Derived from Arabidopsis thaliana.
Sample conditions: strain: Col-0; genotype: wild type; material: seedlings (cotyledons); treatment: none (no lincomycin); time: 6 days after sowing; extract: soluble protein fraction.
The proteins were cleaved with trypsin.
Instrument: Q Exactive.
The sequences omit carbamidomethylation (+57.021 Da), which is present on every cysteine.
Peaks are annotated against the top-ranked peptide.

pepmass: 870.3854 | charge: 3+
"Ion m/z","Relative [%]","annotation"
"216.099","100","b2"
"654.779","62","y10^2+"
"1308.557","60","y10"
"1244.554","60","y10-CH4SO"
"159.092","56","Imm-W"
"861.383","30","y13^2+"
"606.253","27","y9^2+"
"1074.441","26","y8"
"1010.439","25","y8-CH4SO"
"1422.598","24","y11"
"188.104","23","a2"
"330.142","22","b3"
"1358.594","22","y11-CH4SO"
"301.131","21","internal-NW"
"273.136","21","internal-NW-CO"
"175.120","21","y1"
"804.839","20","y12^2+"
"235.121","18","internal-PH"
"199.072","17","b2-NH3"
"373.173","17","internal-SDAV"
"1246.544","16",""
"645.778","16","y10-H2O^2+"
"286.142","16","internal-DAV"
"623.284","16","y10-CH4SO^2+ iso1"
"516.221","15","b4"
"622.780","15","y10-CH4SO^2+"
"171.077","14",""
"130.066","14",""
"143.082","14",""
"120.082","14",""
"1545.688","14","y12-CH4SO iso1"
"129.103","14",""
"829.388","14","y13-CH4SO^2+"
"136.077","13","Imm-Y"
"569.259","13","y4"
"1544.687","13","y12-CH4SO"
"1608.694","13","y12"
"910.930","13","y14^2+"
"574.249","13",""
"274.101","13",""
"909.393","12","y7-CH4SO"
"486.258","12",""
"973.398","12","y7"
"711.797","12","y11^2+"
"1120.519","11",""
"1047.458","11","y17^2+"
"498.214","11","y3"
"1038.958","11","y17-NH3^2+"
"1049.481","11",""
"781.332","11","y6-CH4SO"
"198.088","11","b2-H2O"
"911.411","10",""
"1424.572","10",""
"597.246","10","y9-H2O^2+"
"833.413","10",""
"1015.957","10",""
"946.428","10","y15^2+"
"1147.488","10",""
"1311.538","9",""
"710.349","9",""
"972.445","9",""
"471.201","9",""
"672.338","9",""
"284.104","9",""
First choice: NTNWSDAVLWNPHTQM(ox)EACYR (prob. 0.99)
PTMs: oxidation on M16
Explained intensity: 79%
Bond coverage: 15 of 20
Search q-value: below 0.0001
Precursor neutral mass: 2608.134 Da
Residues whose order the peaks leave open: N1-T2, S5-D6, Q15-E17, C19-Y20